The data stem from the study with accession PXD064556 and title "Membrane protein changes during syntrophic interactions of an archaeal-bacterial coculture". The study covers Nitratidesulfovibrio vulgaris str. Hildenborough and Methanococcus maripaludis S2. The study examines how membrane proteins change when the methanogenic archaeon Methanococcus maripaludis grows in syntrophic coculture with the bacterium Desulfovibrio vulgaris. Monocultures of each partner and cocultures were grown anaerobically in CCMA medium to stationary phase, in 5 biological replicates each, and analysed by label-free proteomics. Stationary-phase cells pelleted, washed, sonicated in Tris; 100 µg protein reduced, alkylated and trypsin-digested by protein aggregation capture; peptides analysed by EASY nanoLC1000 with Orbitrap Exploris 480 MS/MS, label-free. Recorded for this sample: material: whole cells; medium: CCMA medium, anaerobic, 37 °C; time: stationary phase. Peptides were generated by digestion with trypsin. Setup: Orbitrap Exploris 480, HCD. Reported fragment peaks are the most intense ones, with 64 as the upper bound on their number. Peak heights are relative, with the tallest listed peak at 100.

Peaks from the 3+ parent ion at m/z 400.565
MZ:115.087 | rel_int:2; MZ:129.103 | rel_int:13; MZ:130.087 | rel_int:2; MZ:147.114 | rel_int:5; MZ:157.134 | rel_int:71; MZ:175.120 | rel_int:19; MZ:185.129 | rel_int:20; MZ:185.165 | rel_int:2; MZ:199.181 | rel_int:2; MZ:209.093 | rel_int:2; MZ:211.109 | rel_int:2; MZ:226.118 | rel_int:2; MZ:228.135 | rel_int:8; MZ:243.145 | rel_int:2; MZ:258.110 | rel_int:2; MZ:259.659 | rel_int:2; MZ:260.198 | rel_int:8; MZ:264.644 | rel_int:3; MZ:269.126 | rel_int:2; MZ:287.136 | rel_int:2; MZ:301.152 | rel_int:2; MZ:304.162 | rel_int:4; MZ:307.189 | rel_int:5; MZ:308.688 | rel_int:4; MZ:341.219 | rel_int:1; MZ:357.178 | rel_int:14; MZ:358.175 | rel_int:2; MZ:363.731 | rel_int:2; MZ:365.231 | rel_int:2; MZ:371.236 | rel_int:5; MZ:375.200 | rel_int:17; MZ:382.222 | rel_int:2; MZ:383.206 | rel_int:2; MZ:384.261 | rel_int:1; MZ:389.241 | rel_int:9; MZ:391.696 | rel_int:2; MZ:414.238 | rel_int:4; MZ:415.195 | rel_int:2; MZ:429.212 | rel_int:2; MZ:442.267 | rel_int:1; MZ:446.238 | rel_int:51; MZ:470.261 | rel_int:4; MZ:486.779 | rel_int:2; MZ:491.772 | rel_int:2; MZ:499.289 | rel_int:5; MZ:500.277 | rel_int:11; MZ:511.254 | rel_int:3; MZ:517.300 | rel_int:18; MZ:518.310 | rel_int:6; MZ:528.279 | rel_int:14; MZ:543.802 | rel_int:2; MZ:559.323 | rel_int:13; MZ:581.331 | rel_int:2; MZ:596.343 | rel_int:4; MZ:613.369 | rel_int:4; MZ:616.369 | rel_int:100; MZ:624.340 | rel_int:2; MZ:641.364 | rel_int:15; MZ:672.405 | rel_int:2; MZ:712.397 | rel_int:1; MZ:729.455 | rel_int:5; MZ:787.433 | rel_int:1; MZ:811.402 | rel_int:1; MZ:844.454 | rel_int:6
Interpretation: INKGDILAAER (firm, 99%)
Modified residues: none
Theoretical neutral mass: 1198.6670 Da
Matched intensity: 34%
Backbone bonds with an ion: 10 of 10
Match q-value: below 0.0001
Species: Nitratidesulfovibrio vulgaris
Measured neutral mass: 1198.673 Da
Order not shown by the fragments: none
Peak identities:
- 446.238: y4
- 175.120: y1
- 375.200: y3
- 641.364: b6
- 528.279: b5
- 559.323: y5
- 228.135: b2
- 844.454: y8
- 304.162: y2
- 613.369: a6
- 414.238: int KGDI
- 264.644: b5 2+
- 511.254: b5-NH3
- 301.152: int KGD
- 358.175: y3-NH3
- 287.136: y2-NH3
- 624.340: b6-NH3
- 486.779: y9 2+
- 415.195: int NKGD
- 672.405: y6
- 429.212: y4-NH3
- 211.109: b2-NH3
- 543.802: y10 2+
- 787.433: y7
Probably mixed in: AIVQELK [z=2] - y1 147.114, b2 185.129, y2 260.198, y3 389.241, y4 517.300, y5 616.369, y6 729.455